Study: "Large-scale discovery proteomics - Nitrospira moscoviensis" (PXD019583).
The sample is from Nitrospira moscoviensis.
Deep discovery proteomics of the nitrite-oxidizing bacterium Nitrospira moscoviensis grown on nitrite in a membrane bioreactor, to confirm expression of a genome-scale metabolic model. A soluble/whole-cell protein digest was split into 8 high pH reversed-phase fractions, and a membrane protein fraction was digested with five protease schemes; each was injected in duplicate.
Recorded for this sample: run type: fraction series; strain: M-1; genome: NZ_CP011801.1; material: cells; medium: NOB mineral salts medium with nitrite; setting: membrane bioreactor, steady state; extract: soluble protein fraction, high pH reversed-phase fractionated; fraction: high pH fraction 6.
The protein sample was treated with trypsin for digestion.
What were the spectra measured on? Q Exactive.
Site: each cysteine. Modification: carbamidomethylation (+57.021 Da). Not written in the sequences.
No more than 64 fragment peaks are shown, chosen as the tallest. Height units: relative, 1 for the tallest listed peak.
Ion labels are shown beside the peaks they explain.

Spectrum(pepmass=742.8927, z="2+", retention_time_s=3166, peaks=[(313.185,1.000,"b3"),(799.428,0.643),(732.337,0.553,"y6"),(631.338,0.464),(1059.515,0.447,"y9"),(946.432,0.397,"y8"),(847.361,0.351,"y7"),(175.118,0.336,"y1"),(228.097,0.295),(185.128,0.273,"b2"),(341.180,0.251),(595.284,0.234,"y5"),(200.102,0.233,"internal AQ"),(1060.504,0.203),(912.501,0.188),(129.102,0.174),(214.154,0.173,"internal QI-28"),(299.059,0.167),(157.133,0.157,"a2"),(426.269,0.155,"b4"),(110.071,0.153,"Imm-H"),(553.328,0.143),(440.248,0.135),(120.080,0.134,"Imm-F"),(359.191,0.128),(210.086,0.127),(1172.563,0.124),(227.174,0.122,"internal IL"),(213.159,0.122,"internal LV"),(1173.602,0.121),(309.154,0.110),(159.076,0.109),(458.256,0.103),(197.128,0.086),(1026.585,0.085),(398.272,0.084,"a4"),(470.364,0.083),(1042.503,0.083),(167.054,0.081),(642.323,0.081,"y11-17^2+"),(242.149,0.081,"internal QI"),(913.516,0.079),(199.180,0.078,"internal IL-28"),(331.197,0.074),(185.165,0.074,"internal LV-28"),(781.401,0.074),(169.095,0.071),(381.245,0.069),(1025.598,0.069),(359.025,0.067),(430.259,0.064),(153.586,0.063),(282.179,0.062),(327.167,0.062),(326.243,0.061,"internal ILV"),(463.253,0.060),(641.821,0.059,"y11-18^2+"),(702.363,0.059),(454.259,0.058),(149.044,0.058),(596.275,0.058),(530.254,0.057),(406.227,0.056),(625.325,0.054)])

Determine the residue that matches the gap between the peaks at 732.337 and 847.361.
Observed difference: 115.024. Matching residue: aspartate (D). Residue mass: 115.027.

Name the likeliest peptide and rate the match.
  LAQILVDHSFADR: 99%
Likely also present: ASSIVILPAPAGTSAK, charge 2, m/z 741.93; its peaks: 159.076 b2 | 359.191 b4 | 406.227 y4 | 458.256 b5 | 631.338 y7 | 799.428 y9 | 1025.598 y11